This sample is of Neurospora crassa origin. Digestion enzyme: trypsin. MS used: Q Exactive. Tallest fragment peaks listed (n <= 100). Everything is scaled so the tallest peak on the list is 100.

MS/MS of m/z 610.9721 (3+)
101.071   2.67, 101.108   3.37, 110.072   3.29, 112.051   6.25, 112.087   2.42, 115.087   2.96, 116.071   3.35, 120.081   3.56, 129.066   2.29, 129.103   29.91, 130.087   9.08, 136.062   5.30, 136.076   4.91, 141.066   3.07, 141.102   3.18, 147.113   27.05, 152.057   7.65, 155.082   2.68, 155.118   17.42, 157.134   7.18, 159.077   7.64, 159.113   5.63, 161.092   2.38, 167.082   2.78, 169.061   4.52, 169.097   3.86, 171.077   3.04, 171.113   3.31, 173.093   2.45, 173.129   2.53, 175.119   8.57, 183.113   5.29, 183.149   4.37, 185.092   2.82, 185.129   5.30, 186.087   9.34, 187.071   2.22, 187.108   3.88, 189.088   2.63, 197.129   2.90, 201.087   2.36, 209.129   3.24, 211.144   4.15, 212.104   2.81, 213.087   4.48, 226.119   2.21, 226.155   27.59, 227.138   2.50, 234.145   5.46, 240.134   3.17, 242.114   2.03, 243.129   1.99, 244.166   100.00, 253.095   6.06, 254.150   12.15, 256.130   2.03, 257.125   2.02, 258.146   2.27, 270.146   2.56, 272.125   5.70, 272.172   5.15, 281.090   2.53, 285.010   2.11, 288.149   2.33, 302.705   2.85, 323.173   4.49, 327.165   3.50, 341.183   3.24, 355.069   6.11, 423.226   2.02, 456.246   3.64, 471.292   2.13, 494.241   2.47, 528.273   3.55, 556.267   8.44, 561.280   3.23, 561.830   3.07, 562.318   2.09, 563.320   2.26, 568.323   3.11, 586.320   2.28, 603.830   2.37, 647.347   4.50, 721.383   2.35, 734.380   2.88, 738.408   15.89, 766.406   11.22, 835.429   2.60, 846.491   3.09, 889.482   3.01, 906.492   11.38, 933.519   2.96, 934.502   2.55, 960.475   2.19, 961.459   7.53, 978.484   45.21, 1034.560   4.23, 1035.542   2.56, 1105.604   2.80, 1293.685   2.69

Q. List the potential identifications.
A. S(ph)IASVSTATSPRPYVSK
How sure: 0.99

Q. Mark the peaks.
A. [(101.11, "imm K"), (112.09, "imm R-NH3"), (129.10, "y1-H2O"), (130.09, "y1-NH3"), (136.08, "imm Y"), (147.11, "y1"), (183.11, "b2-H3PO4"), (234.15, "y2"), (253.10, "a2"), (254.15, "b3-H3PO4"), (281.09, "b2"), (341.18, "b4-H3PO4"), (603.83, "y11^2"), (647.35, "y12^2"), (846.49, "y7"), (933.52, "y8"), (1034.56, "y9"), (1105.60, "y10"), (1293.69, "y12")]

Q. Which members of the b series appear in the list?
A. b2.